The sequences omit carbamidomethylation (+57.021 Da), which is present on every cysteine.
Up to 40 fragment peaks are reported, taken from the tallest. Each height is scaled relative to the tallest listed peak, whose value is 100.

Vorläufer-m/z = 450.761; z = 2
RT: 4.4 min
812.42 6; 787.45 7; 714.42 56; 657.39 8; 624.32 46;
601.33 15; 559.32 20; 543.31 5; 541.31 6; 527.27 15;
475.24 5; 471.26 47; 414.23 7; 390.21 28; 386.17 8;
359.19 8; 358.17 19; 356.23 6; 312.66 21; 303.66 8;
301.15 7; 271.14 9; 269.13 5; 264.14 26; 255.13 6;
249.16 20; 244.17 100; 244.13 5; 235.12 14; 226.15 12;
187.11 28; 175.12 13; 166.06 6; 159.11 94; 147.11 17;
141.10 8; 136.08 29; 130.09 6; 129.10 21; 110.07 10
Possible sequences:
- SVLK[GG]DPK, probability 99%
Modified residues: a diglycine remnant of ubiquitin on K4 | Share of listed intensity explained: 55% | Bond coverage: 5 of 6 | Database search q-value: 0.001 | Peptide ends: one end was not made by the enzyme | Residues whose order the peaks leave open: S1-V2
Assigned peaks:
812.42 6 unassigned; 787.45 7 unassigned; 714.42 56 y5; 657.39 8 unassigned; 624.32 46 unassigned;
601.33 15 y4; 559.32 20 unassigned; 543.31 5 unassigned; 541.31 6 unassigned; 527.27 15 unassigned;
475.24 5 unassigned; 471.26 47 int. LK[GG]D; 414.23 7 unassigned; 390.21 28 unassigned; 386.17 8 unassigned;
359.19 8 y3; 358.17 19 int. K[GG]D; 356.23 6 int. LK[GG]; 312.66 21 unassigned; 303.66 8 unassigned;
301.15 7 unassigned; 271.14 9 unassigned; 269.13 5 unassigned; 264.14 26 unassigned; 255.13 6 unassigned;
249.16 20 unassigned; 244.17 100 y2; 244.13 5 unassigned; 235.12 14 unassigned; 226.15 12 y2-H2O;
187.11 28 b2; 175.12 13 unassigned; 166.06 6 unassigned; 159.11 94 a2; 147.11 17 y1;
141.10 8 unassigned; 136.08 29 unassigned; 130.09 6 y1-NH3; 129.10 21 y1-H2O; 110.07 10 unassigned

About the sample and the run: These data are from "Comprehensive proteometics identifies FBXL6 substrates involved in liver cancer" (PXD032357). The origin of the sample is Mus musculus. Sample conditions: material: liver tissue; health: hepatocellular carcinoma. Peptides were produced with trypsin as the protease. Precursors were fragmented using HCD; instrument: Orbitrap Fusion.